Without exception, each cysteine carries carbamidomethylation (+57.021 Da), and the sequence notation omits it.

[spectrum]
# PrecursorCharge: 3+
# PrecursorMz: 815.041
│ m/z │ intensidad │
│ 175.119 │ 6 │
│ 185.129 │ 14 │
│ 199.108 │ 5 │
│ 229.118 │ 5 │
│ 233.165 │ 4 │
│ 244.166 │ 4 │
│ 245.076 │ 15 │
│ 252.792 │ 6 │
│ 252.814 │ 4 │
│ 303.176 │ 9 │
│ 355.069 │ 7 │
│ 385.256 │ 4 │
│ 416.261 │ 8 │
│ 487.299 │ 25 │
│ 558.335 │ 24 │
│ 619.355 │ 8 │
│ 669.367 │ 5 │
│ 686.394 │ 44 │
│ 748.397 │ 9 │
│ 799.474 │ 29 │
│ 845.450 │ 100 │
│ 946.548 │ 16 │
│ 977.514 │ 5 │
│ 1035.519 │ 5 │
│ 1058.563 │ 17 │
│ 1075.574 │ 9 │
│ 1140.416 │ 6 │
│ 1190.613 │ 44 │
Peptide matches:
  CNTEDYDELIDEFIQAALQR (prob. 0.99)
Elemental formula: C104H159N27O39S
Bonds covered: 10 of 19
Order not shown by the fragments: C1-L9, D11-E12
Peak labels: y1 at 175.119, y2 at 303.176, y3 at 416.261, y4 at 487.299, y5 at 558.335, y6 at 686.394, y7 at 799.474, y8 at 946.548, y10 at 1190.613, b9 at 1140.416, y6-NH3 at 669.367, y9-NH3 at 1058.563, int. AL at 185.129, int. ID at 229.118, int. ED at 245.076

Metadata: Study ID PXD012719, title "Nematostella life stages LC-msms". The sample was prepared from Nematostella vectensis. Proteins were digested with trypsin. Note that the instrument was Q Exactive. Fragment peaks have been charge-reduced to 1+ wherever their charge could be determined.